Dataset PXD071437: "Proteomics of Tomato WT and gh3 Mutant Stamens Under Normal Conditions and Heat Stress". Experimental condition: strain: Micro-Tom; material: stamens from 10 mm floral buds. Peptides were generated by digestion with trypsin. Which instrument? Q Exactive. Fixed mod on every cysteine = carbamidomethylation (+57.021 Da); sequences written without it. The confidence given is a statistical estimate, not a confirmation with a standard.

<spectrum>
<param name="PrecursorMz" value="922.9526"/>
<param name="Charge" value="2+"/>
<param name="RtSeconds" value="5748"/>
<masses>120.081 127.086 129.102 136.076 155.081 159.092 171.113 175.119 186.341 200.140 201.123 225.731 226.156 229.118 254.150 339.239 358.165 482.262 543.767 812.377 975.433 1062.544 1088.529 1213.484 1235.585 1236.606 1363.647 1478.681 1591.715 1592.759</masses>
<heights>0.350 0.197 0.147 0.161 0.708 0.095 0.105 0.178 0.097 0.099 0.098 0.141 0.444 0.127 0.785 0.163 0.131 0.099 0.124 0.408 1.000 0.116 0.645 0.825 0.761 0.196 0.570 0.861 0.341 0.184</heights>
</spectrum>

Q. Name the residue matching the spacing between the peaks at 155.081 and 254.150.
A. The difference is 99.069, which corresponds to valine (V), residue mass 99.068.

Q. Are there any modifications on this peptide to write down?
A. No, there is none to report.

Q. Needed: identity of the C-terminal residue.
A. Arginine (R).

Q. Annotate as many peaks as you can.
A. 975.433 = y7, 1478.681 = y11, 254.150 = b3, 1235.585 = y9, 155.081 = b2, 1088.529 = y8, 1363.647 = y10, 226.156 = a3, 812.377 = y6, 120.081 = imm(F), 127.086 = a2, 175.119 = y1, 136.076 = imm(Y), 229.118 = internal ID, 482.262 = b5, 201.123 = internal ID-CO

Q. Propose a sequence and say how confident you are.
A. GPVIDQFIYCINSYR
Match confidence: high

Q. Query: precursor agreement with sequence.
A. Calc. m/z 922.9536, error -1.1 ppm.

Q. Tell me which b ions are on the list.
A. b2, b3 and b5.

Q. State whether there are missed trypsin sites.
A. No, none.

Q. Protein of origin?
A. Uncharacterized protein (A0A3Q7JW47), residues 702 to 716; it is shared, with other genes numbering 1.